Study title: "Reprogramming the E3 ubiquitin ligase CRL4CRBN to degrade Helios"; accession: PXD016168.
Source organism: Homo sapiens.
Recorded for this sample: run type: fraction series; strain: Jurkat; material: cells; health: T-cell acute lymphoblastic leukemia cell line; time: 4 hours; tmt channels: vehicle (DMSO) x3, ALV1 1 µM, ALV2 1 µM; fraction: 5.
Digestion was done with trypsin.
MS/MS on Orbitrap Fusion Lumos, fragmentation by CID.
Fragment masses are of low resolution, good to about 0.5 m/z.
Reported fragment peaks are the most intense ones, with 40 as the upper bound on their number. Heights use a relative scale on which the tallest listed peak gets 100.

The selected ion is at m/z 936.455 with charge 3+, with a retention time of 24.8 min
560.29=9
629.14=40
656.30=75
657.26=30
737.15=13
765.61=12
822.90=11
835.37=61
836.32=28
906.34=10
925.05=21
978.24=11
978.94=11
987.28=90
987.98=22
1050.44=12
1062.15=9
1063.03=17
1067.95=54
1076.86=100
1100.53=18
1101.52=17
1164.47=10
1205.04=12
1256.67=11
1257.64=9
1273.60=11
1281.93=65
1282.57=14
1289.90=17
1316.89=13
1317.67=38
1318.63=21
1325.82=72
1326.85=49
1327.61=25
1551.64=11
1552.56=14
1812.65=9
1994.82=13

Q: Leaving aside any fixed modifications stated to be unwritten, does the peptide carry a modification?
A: Yes, namely a TMT 6/10/11-plex tag on the N-terminus, carbamidomethylation on C3, carbamidomethylation on C4 and a TMT 6/10/11-plex tag on K16.

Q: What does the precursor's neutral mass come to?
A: A neutral mass of 2806.343 Da follows from (m/z − 1.00728) × 3.

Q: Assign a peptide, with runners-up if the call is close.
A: (tmt)-GIC(cam)C(cam)DSQNNGSEGVSK(tmt)PPSEAR
Chance of being right: 99%
Lower-ranked matches: none

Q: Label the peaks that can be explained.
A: 560.29: b3, 629.14: y10++, 656.30: y6, 657.26: y6 iso1, 737.15: y12++, 765.61: y13++, 822.90: y14++, 835.37: b5, 836.32: b5 iso1, 978.24: y17-H2O++, 987.28: y17++, 1050.44: b7, 1067.95: b16-H2O++ or b16-NH3++, 1076.86: b16++, 1100.53: y8, 1164.47: b8, 1205.04: y20++, 1256.67: y10, 1257.64: y10 iso1, 1281.93: b20++, 1316.89: b21++, 1551.64: b12